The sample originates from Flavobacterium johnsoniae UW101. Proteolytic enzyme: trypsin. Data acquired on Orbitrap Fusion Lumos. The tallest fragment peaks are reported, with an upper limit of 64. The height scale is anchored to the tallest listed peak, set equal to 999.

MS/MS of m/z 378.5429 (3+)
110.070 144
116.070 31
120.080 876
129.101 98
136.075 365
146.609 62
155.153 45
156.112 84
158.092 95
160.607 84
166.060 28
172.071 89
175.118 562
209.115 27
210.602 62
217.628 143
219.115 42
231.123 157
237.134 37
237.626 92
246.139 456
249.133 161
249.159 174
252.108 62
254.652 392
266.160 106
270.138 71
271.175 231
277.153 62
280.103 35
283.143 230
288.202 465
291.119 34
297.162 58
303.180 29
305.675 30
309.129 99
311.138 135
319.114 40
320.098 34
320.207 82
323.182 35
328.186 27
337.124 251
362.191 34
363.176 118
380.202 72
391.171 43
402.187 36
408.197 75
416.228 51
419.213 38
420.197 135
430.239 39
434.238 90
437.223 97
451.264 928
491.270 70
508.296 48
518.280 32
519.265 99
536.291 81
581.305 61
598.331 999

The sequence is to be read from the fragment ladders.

The precursor m/z of 378.5429 at charge 3+ translates to a neutral mass of 1132.607 Da.

With water plus a proton (19.018) as the starting point, the y ladder from the C-terminus reads:
y1 175.118: +156.100 = R
y2 288.202: +113.084 = L/I
y3 451.264: +163.062 = Y
y4 598.331: +147.067 = F
From the final y ion to the full peptide (MH+): 535.28 = a gap that this step does not resolve

b ions read from the N-terminal end; the starting point is a proton (1.007):
b2 266.160: +265.153 = a gap, perhaps H + K
b3 380.202: +114.042 = N
b4 437.223: +57.021 = G
b5 536.291: +99.068 = V

That gives [265.153]NGVFYLR; these steps do not settle the rest. I and L are not distinguished.

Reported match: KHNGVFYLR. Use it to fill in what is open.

265.153 Da is KH, whose residues add up to 265.154.
Whole peptide: calculated 1132.614 Da, measured 1132.607.

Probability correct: 99%
Peaks accounted for: 175.12 -> y1 +R | 288.20 -> y2 +L | 451.26 -> y3 +Y | 598.33 -> y4 +F | 266.16 -> b2 +KH | 380.20 -> b3 +N | 437.22 -> b4 +G | 219.12 -> b4(2+) | 536.29 -> b5 +V | 158.09 -> y1-NH3 | 271.18 -> y2-NH3 | 434.24 -> y3-NH3 | 581.31 -> y4-NH3 | 249.13 -> b2-NH3 | 362.19 -> b3-H2O | 363.18 -> b3-NH3 | 419.21 -> b4-H2O | 420.20 -> b4-NH3 | 210.60 -> b4-NH3(2+) | 518.28 -> b5-H2O | 519.27 -> b5-NH3 | 508.30 -> a5 | 172.07 -> int. NG | 249.16 -> int. YL-CO | 252.11 -> int. HN | 277.15 -> int. YL | 283.14 -> int. FY-CO | 309.13 -> int. HNG | 311.14 -> int. FY | 408.20 -> int. HNGV | 110.07 -> immonium H | 120.08 -> immonium F | 136.08 -> immonium Y